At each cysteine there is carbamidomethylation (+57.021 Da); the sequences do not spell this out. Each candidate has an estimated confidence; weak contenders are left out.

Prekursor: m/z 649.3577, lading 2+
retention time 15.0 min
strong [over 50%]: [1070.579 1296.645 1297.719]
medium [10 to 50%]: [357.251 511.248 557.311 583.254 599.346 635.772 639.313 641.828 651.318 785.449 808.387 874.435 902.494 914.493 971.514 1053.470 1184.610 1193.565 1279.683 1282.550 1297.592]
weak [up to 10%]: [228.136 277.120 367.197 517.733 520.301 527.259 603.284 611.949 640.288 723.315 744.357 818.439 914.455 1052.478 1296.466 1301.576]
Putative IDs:
1. INVGESVQNPLK 99%
PTMs: none
Formula: C56H96N16O19
Theoretical neutral mass: 1296.7038 Da
Mass error: -2.2 ppm
Share of listed intensity explained: 28%
Protein match: UDP-glucose 4-epimerase (Amuc_1125, B2UR66)
Location: 78-89
Protein's organism: Akkermansia muciniphila
Specificity: one end was not made by the enzyme
Order not shown by the fragments: S6-V7, Q8-N9, P10-K12
Fragment ions: 1070.58 = y10; 971.51 = y9; 1184.61 = y11; 914.49 = y8; 599.35 = y5; 785.45 = y7; 357.25 = y3; 367.20 = b4-NH3; 228.14 = b2

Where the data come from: Organism: Akkermansia muciniphila ATCC BAA-835. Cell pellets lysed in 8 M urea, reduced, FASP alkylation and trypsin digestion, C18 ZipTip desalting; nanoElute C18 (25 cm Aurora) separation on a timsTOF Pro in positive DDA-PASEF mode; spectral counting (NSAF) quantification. Recorded for this sample: strain: ATCC BAA-835; treatment: monoculture; medium: BHI base medium; material: cell pellet; time: 24 h. Protein digestion was performed with trypsin. Spectra were acquired on timsTOF Pro.